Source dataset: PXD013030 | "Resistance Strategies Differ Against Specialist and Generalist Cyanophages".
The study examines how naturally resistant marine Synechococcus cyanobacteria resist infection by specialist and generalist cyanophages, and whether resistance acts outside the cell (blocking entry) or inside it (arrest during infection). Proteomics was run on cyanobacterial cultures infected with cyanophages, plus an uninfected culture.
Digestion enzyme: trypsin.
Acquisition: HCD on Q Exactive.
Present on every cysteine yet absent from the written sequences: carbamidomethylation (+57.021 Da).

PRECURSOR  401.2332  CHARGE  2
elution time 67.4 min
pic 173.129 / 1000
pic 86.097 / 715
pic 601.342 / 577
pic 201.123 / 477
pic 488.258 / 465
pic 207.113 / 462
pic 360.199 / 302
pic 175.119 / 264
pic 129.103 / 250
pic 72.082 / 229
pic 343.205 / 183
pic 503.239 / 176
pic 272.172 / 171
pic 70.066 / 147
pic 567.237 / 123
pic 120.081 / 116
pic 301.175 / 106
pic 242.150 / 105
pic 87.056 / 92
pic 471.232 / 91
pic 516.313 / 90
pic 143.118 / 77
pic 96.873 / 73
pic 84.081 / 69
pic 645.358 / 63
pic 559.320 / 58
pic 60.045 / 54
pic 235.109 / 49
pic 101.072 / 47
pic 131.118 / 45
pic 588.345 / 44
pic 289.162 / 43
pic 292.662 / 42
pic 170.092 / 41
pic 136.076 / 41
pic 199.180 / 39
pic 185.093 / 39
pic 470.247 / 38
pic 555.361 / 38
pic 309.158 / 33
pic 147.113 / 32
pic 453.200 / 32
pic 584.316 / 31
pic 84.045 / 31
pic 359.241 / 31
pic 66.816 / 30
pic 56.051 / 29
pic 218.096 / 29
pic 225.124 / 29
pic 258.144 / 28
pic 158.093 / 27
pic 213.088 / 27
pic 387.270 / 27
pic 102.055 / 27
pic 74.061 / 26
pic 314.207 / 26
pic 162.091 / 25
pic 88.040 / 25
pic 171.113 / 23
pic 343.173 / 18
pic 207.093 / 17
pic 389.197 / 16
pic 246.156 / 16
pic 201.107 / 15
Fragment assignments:
60.045: a1
84.045: Q-17 immonium
86.097: L/I immonium
87.056: N immonium
101.072: Q immonium
158.093: y1-17
173.129: a2
175.119: y1
201.123: b2
242.150: internal LQ
289.162: y2
292.662: y5-17^2
301.175: y5^2
314.207: b3
343.173: y3-17
360.199: y3
470.247: y4-18
471.232: y4-17
488.258: y4
584.316: y5-17
601.342: y5
Rank 1: SLLQANR
How sure: firm, 99%
PTMs: none; Elemental formula: C33H60N12O11; Intensity explained: 59%; Backbone bonds with an ion: 5 of 6; Precursor neutral mass: 800.452 Da; Order not shown by the fragments: S1-L2